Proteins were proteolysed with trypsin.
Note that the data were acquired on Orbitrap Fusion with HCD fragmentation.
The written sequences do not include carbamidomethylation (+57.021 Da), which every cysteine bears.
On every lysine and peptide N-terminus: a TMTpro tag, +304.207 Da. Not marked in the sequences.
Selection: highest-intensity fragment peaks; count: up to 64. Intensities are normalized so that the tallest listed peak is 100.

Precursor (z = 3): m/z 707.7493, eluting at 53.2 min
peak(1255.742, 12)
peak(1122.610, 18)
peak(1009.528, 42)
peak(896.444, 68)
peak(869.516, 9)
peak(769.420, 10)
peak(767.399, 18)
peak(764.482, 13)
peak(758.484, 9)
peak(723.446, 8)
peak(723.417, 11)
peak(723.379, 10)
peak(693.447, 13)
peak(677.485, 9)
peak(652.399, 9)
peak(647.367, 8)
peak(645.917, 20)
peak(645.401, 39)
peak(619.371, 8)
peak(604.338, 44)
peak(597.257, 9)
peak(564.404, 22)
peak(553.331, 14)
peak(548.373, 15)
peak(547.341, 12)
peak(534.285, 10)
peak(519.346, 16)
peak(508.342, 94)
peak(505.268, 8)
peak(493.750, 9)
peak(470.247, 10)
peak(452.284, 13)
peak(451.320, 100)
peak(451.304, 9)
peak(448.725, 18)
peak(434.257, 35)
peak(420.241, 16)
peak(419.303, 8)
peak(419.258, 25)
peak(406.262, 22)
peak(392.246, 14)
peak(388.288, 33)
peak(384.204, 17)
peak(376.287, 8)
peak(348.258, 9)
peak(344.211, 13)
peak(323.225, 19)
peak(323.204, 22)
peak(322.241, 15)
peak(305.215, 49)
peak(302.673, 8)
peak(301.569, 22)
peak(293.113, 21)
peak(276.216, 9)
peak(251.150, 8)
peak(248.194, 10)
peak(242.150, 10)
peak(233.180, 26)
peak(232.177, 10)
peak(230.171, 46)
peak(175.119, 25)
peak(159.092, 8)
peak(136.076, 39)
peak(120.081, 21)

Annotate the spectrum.
m/z 451.320: y1 +K
m/z 508.342: y2 +G
m/z 645.401: y3 +H
m/z 323.204: y3(2+)
m/z 758.484: y4 +L
m/z 419.258: b1 +N
m/z 604.338: b3 +GQ
m/z 767.399: b4 +Y
m/z 896.444: b5 +E
m/z 1009.528: b6 +L
m/z 1122.610: b7 +I
m/z 869.516: y5-NH3
m/z 242.150: internal-IQ
m/z 251.150: internal-LH
m/z 293.113: internal-YE
m/z 136.076: imm(Y)
m/z 305.215: intact tag

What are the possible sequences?
NGQYELIIQLHGK
Certainty: 0.99

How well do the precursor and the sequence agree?
A theoretical m/z of 707.7486 puts the error at +1.0 ppm.

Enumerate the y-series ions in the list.
y1, y2, y3 and y4.

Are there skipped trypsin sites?
No missed sites.